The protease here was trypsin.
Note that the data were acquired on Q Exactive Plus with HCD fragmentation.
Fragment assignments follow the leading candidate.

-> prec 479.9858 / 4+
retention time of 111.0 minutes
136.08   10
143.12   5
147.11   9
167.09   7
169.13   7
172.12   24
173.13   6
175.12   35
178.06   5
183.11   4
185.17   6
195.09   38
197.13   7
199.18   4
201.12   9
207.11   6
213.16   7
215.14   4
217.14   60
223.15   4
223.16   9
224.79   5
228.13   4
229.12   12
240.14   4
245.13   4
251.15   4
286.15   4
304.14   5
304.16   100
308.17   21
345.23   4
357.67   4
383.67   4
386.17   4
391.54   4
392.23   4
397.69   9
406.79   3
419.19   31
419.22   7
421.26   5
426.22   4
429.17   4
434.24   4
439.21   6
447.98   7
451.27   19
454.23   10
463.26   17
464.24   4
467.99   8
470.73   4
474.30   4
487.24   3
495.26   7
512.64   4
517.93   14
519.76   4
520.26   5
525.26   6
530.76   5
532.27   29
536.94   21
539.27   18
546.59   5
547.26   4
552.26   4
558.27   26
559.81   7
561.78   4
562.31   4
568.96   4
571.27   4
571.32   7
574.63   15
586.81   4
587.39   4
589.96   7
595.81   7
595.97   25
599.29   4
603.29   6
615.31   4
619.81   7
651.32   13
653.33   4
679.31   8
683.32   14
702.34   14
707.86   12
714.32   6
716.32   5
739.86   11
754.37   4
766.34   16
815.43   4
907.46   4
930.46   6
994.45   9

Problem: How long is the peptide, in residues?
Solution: A total of 16 residues.

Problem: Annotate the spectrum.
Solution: int GH-CO 167.09, int LS-CO 173.13, y1 175.12, int LS-H2O 183.11, int GH 195.09, int LS 201.12, a2 217.14, int HL-CO 223.16, int LN 228.13, int DL 229.12, b2 245.13, int HL 251.15, y2-H2O 286.15, y2 304.16, int IGH 308.17, y6^2+ 383.67, y3 419.19, int IGHL 421.26, b4 439.21, b9^2+ 519.76, b9^2+ isotope 520.26, y4 532.27, y13^3+ 539.27, y14^3+ 558.27, y9^2+ 561.78, y15^3+ 595.97, y5-CH4SO 615.31, b11^2+ 619.81, y11-CH4SO^2+ 651.32, y5 679.31, y11^2+ 683.32, y6-CH4SO 702.34, y12-CH4SO^2+ 707.86, y12^2+ 739.86, y6 766.34, y7-CH4SO 815.43, y8-CH4SO 930.46, y8 994.45

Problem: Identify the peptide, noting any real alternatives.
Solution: MIGHLNEKDLSM(ox)LDER (firm, 99%)

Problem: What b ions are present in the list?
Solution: b2, b4, b9 and b11.

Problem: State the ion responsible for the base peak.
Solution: At m/z 304.16: y2, corresponding to the last 2 residues (ER), charge 1+.

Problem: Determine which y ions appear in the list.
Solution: y1, y2, y3, y4, y5, y6, y8, y9, y11, y12, y13, y14 and y15.

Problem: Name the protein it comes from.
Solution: Protein mini spindles (msps, Q9VEZ3), residues 1388 to 1403 (other genes whose proteins hold it: 1).